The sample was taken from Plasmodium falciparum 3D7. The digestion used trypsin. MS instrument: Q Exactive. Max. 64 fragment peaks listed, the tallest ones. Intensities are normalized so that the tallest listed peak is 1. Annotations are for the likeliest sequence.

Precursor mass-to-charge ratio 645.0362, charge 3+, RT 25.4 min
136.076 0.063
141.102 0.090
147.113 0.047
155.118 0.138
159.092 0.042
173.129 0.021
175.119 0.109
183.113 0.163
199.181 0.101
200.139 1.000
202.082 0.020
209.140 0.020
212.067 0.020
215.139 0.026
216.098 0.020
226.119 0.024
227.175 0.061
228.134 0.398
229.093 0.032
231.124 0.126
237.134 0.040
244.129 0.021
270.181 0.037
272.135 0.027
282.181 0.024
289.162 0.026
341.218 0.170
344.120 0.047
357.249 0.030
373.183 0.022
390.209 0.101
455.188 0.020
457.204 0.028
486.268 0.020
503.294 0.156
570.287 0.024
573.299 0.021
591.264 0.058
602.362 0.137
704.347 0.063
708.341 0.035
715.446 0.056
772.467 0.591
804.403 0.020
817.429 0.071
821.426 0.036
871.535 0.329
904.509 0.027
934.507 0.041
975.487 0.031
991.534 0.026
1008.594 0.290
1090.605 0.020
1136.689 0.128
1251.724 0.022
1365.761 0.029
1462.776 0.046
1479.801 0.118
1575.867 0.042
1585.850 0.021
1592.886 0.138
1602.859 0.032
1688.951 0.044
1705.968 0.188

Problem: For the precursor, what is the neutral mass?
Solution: First m/z − 1.00728, then × 3: 1932.087 Da.

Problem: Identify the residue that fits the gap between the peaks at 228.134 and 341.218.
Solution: The observed gap, 113.084, agrees with the residue mass of leucine or isoleucine (L/I), 113.084.

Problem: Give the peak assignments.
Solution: {"y1": 175.119, "internal IL-CO": 199.181, "a2": 200.139, "internal HV-CO": 209.140, "internal IT": 215.139, "internal TN": 216.098, "internal IL": 227.175, "b2": 228.134, "internal NN": 229.093, "internal HV": 237.134, "internal DK": 244.129, "internal VGL": 270.181, "y2-NH3": 272.135, "y2": 289.162, "b3": 341.218, "internal NND": 344.120, "y3-NH3": 373.183, "y3": 390.209, "internal LNND": 457.204, "y4-NH3": 486.268, "y4": 503.294, "y5": 602.362, "y6": 715.446, "y7": 772.467, "y8": 871.535, "y9": 1008.594, "y10": 1136.689, "y11": 1251.724, "y12": 1365.761, "y13-NH3": 1462.776, "y13": 1479.801, "y14-NH3": 1575.867, "y14": 1592.886, "y15-NH3": 1688.951, "y15": 1705.968}

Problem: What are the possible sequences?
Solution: NILLNNDKHVGLVITNR [very strong]

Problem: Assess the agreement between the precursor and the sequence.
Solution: The deviation from the calculated m/z of 645.0374 is -1.9 ppm.

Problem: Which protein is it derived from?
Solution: Protein BCP1, putative (PF3D7_1323900, A0A5K1K8R6), residues 236 to 252.

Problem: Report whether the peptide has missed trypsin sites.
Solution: Yes: after K8 (1 in all).